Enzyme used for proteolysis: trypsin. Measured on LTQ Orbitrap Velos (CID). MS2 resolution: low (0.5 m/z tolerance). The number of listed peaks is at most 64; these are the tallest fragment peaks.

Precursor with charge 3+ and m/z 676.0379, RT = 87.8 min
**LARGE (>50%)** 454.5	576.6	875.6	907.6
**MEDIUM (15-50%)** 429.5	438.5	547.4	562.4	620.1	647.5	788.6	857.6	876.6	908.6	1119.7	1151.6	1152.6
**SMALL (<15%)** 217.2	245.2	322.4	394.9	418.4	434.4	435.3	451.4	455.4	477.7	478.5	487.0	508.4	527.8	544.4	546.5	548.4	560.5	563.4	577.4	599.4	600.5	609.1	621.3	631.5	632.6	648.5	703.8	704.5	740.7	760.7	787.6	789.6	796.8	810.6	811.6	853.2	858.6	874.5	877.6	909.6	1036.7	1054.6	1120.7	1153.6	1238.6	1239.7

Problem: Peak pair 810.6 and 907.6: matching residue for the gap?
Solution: The gap equals 97.0 and corresponds to proline (P), which has a residue mass of 97.1.

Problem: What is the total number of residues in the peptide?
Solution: 14 residues in total.

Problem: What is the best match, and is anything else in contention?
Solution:
* [+304.2054]-LEQISPFPFDLIM[+15.9949]R (confidence 99%)

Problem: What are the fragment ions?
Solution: 435.3 [y3 +IM[+15.9949]R]; 810.6 [y6 +FDL]; 907.6 [y7 +P]; 454.5 [y7^2]; 1054.6 [y8 +F]; 527.8 [y8^2]; 1151.6 [y9 +P]; 576.6 [y9^2]; 1238.6 [y10 +S]; 620.1 [y10^2]; 418.4 [b1 +[+304.2054]-L]; 547.4 [b2 +E]; 788.6 [b4 +QI]; 394.9 [b4^2]; 875.6 [b5 +S]; 438.5 [b5^2]; 1119.7 [b7 +PF]; 560.5 [b7^2]; 609.1 [b8^2 +P]; 853.2 [b12^2]; 857.6 [b5-H2O]; 787.6 [b11-H2O^2]; 647.5 [a3]; 789.6 [b4 isotope]; 811.6 [y6 isotope]; 876.6 [b5 isotope]; 908.6 [y7 isotope]; 1120.7 [b7 isotope]; 1152.6 [y9 isotope]; 1239.7 [y10 isotope]

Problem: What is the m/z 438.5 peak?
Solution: m/z 438.5 = b5^2; the first 5 residues (LEQIS), charge 2+.